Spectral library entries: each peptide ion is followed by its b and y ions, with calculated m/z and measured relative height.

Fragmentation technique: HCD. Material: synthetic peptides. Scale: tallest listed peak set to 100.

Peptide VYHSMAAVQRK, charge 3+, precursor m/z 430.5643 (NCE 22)
(263.139, 9%) b2
(265.674, 4%) y4^2+
(301.193, 4%) y5^2+
(303.214, 1%) y2
(336.711, 2%) y6^2+
(380.676, 1%) b7^2+
(400.198, 7%) b3
(402.231, 2%) y7^2+
(445.747, 22%) y8^2+
(514.277, 100%) y9^2+
(530.341, 6%) y4
(572.290, 1%) b10^2+
(595.809, 27%) y10^2+
(601.378, 4%) y5
(672.415, 2%) y6
(689.308, 3%) b6
(760.345, 6%) b7
(803.456, 2%) y7
(890.488, 2%) y8

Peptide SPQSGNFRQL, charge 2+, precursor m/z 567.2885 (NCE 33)
(132.102, 3%) y1
(185.092, 17%) b2
(260.160, 1%) y2
(313.151, 10%) b3
(400.183, 4%) b4
(416.262, 7%) y3
(475.246, 3%) y8^2+
(501.741, 3%) b9^2+
(523.773, 38%) y9^2+
(563.330, 9%) y4
(677.373, 7%) y5
(734.394, 36%) y6
(821.426, 100%) y7
(874.417, 3%) b8
(949.485, 53%) y8
(1046.538, 1%) y9

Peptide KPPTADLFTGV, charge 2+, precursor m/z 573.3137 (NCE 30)
(118.086, 36%) y1
(175.108, 100%) y2
(226.155, 17%) b2
(276.155, 52%) y3
(423.224, 8%) y4
(610.320, 17%) b6
(723.404, 59%) b7
(870.472, 70%) b8
(971.520, 47%) b9
(1028.541, 28%) b10

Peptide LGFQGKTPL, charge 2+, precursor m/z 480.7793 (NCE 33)
(132.102, 9%) y1
(171.113, 23%) b2
(229.155, 100%) y2
(318.181, 10%) b3
(330.202, 22%) y3
(395.727, 6%) y7^2+
(415.232, 18%) b8^2+
(446.240, 4%) b4
(515.319, 32%) y5
(643.377, 14%) y6
(732.404, 34%) b7

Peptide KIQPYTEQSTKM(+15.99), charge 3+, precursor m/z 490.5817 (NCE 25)
(166.053, 16%) y1
(241.618, 4%) y4^2+
(242.186, 5%) b2
(294.148, 17%) y2
(305.647, 12%) y5^2+
(315.684, 6%) b5^2+
(366.208, 17%) b6^2+
(370.168, 4%) y6^2+
(370.245, 87%) b3
(395.196, 23%) y3
(420.692, 7%) y7^2+
(430.729, 4%) b7^2+
(467.298, 22%) b4
(482.228, 100%) y4
(494.759, 2%) b8^2+
(502.224, 1%) y8^2+
(538.275, 4%) b9^2+
(550.750, 79%) y9^2+
(610.286, 59%) y5
(630.361, 39%) b5
(731.409, 34%) b6
(739.329, 24%) y6
(840.377, 20%) y7
(860.451, 31%) b7
(988.510, 3%) b8
(1003.440, 3%) y8
(1176.589, 2%) b10

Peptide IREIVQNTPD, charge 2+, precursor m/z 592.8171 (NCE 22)
(231.098, 100%) y2
(270.192, 1%) b2
(332.145, 7%) y3
(427.248, 4%) b7^2+
(446.188, 2%) y4
(477.772, 29%) b8^2+
(512.319, 3%) b4
(526.298, 1%) b9^2+
(574.247, 5%) y5
(611.388, 10%) b5
(673.315, 1%) y6
(739.446, 6%) b6
(853.489, 6%) b7
(954.537, 49%) b8